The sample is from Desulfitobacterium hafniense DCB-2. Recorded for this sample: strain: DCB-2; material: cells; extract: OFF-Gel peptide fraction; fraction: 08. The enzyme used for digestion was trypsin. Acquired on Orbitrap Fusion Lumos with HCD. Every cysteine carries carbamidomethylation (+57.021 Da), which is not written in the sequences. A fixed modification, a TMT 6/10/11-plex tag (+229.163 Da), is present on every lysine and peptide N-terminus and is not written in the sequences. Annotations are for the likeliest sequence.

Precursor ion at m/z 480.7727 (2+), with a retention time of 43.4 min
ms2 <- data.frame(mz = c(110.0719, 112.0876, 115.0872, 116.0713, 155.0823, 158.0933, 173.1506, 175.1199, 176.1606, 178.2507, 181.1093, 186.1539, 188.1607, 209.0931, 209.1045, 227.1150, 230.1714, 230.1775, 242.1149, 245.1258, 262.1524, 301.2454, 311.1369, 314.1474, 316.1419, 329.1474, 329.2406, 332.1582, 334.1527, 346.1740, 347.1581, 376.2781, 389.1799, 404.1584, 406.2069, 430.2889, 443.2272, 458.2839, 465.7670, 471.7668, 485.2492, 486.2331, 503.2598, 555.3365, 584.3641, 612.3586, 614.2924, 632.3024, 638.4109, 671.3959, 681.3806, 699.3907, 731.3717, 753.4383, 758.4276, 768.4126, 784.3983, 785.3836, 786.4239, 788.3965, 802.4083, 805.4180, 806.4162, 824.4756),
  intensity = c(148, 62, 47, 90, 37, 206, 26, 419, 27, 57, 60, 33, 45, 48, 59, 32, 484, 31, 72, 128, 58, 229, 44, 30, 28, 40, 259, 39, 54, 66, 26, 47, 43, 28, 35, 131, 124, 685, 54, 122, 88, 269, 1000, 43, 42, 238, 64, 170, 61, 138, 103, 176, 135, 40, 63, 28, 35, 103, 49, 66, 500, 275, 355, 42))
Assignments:
112.0876: imm(R-NH3)
155.0823: PG internal
158.0933: y1-NH3
175.1199: y1
230.1714: whole tag
242.1149: PGS internal
245.1258: y2-NH3
262.1524: y2
301.2454: a1
329.1474: PGSS internal
329.2406: b1
332.1582: y3-NH3
389.1799: y4-NH3
406.2069: y4
430.2889: a2
458.2839: b2
471.7668: p-H2O 2+
485.2492: y5-H2O
486.2331: y5-NH3
503.2598: y5
555.3365: b3
584.3641: a4
612.3586: b4
614.2924: y6-H2O
632.3024: y6
671.3959: a5
681.3806: b5-H2O
699.3907: b5
758.4276: a6
768.4126: b6-H2O
786.4239: b6
Peptide: VEPGSSR 99%
PTMs: only the fixed ones
Formula: C37[13C]4H70N11[15N]O14
Theoretical neutral mass: 959.5239 Da
Precursor mass error: +7.2 ppm
Explained intensity: 66%
Backbone bonds with an ion: 6 of 6
Protein: Lysine--tRNA ligase (lysS, B8FZE8)
Residues: 343-349
Protein's organism: Desulfitobacterium hafniense
Observed mass: 959.531 Da
Order not shown by the fragments: none